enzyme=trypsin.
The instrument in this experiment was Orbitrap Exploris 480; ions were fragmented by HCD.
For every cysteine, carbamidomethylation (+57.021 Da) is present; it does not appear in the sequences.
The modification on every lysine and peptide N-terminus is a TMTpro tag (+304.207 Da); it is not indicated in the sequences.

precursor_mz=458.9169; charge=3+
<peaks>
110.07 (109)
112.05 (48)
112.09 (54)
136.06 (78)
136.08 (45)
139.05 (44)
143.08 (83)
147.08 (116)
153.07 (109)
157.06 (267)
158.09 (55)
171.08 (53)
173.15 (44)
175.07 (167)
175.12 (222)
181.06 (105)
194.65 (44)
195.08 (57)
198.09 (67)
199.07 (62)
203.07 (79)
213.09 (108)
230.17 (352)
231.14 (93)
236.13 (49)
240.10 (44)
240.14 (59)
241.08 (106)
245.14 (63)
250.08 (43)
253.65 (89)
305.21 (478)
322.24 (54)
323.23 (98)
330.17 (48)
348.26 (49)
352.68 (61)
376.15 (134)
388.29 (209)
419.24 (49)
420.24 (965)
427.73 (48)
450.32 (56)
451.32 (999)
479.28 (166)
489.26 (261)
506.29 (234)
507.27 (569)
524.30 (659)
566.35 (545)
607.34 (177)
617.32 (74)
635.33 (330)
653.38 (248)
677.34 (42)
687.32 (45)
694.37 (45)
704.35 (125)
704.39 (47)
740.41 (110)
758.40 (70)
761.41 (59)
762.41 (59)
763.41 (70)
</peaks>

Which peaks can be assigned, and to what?
451.32  y1
566.35  y2
653.38  y3
740.41  y4
420.24  b1
507.27  b2
635.33  b3
489.26  b2-H2O
617.32  b3-H2O
704.35  b4-H2O
479.28  a2
607.34  a3
147.08  SS-CO internal
157.06  SS-H2O internal
175.07  SS internal
203.07  SD internal
305.21  intact tag

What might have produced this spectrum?
DSQSSDK, confident, 99%

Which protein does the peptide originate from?
Vacuolar protein sorting-associated protein 11 homolog (VPS11, Q9H270), residues 302 to 308.

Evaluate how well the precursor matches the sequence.
Calc. m/z 458.9167, error +0.4 ppm.

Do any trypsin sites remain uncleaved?
Missed sites: 0.